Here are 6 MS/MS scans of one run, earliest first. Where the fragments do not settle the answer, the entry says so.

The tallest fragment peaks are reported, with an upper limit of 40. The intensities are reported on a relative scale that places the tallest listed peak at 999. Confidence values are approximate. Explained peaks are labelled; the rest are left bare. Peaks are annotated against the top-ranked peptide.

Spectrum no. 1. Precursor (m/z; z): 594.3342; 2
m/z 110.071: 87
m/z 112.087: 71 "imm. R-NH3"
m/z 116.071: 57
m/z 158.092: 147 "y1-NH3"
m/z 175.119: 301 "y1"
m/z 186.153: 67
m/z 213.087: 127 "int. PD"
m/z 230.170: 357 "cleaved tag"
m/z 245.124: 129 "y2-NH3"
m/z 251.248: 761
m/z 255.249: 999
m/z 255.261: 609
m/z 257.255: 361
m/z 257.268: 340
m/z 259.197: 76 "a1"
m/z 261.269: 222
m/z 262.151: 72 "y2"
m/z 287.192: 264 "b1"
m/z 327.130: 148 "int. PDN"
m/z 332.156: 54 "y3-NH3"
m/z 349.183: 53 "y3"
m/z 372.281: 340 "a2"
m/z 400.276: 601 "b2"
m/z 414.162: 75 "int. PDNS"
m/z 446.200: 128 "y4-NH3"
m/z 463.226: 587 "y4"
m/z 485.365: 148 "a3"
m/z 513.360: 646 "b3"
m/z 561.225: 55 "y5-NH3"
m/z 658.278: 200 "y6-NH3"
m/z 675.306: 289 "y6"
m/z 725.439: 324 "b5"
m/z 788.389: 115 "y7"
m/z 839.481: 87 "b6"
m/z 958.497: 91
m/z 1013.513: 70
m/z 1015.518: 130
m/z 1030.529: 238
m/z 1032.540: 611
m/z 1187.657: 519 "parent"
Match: (tmt)-GLLPDNSSR
Est. probability: 99%
Mods: a TMT 6/10/11-plex tag on the N-terminus
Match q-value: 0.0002

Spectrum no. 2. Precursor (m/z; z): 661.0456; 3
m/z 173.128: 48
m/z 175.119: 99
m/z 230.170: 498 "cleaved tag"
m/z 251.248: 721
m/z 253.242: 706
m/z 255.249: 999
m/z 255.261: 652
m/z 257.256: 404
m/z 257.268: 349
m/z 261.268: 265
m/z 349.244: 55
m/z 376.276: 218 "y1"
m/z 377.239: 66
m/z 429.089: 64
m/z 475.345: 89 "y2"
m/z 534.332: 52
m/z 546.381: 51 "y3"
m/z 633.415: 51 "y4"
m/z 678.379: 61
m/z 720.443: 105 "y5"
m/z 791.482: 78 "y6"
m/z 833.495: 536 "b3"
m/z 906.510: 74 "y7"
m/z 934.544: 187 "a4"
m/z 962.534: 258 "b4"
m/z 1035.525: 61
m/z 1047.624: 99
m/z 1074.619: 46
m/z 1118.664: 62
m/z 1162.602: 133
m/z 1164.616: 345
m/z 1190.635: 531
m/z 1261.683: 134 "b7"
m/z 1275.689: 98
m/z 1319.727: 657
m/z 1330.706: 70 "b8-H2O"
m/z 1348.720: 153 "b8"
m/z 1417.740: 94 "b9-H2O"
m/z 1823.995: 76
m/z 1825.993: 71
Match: (tmt)-K(tmt)MDEIDASSAVK(tmt)
Est. probability: 99%
Mods: a TMT 6/10/11-plex tag on the N-terminus, a TMT 6/10/11-plex tag on K1 and a TMT 6/10/11-plex tag on K12
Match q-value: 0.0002

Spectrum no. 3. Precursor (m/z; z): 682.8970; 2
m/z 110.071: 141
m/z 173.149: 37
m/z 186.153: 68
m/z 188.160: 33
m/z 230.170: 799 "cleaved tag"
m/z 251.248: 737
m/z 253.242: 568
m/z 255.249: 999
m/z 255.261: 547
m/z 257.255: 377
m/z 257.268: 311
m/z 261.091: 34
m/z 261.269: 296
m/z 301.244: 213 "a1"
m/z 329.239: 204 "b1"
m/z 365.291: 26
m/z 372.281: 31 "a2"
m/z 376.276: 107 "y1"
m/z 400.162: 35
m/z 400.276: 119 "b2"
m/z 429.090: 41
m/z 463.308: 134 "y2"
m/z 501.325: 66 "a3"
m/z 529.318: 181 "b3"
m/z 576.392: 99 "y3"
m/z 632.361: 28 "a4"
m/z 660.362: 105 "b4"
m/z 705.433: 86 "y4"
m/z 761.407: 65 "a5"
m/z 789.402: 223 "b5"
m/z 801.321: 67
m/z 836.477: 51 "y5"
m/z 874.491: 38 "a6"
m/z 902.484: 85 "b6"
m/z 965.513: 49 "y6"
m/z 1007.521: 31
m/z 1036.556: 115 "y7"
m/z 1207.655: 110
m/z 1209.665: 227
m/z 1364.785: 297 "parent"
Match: (tmt)-VAEMELSK(tmt)
Est. probability: 99%
Mods: a TMT 6/10/11-plex tag on the N-terminus and a TMT 6/10/11-plex tag on K8
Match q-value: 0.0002

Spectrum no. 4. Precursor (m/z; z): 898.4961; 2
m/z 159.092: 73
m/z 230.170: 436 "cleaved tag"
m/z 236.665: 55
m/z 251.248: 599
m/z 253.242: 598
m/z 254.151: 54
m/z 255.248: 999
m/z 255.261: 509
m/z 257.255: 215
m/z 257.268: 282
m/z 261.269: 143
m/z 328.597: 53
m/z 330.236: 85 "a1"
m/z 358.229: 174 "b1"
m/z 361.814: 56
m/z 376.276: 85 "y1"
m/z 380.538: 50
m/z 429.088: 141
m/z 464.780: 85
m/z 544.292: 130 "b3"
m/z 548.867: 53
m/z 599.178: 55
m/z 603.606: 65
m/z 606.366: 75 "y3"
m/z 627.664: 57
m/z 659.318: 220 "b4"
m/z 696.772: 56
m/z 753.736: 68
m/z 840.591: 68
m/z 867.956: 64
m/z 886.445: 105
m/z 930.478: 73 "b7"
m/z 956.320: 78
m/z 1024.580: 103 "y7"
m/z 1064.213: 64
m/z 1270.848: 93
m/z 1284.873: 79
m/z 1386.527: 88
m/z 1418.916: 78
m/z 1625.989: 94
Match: (tmt)-QADDLGTLFTEK(tmt)
Est. probability: 90%
Mods: a TMT 6/10/11-plex tag on the N-terminus and a TMT 6/10/11-plex tag on K12
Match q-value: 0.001

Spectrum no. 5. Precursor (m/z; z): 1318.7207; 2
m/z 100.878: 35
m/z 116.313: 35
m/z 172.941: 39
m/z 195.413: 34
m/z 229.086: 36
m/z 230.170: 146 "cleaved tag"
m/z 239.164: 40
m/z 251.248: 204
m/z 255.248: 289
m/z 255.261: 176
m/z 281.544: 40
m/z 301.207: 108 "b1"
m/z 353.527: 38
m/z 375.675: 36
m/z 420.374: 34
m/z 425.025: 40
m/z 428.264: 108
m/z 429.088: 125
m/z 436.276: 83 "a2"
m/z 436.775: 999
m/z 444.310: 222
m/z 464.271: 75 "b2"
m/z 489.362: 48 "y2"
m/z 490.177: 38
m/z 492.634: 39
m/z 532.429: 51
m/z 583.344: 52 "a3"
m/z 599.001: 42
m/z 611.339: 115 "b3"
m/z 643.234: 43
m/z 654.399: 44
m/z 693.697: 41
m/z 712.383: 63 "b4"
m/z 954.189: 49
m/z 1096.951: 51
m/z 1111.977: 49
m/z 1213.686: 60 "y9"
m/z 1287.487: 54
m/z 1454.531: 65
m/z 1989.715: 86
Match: (tmt)-AYFTQQVGADLPAQVEAELK(tmt)
Est. probability: 90%
Mods: a TMT 6/10/11-plex tag on the N-terminus and a TMT 6/10/11-plex tag on K20
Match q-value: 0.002

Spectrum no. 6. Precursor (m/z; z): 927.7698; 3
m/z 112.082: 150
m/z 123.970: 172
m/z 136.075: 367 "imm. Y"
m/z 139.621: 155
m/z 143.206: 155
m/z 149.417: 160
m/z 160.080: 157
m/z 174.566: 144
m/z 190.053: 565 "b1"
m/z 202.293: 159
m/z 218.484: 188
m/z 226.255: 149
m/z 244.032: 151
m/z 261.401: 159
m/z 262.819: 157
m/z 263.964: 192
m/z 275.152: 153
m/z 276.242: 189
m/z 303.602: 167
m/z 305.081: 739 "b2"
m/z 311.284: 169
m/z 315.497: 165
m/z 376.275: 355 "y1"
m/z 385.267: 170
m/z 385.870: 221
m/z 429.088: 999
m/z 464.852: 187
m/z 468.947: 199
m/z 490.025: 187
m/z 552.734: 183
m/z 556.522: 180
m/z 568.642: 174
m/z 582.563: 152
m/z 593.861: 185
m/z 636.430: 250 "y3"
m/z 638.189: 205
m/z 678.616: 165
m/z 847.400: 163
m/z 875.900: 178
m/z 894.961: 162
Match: (ac)-M(ox)DLNGTWQVYSQENYEEFLK(tmt)
Est. probability: 60%

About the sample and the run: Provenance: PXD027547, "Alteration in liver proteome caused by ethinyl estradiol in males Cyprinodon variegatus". The sample originates from Cyprinodon variegatus. Conditions of this sample: run type: fraction series; material: liver; sex: male; TMT mix: 5 ethinyl estradiol 100 ng/L pools and 5 solvent control (DMSO) pools; time: 7 days exposure. Cleavage enzyme: trypsin. The instrument in this experiment was LTQ Orbitrap Elite.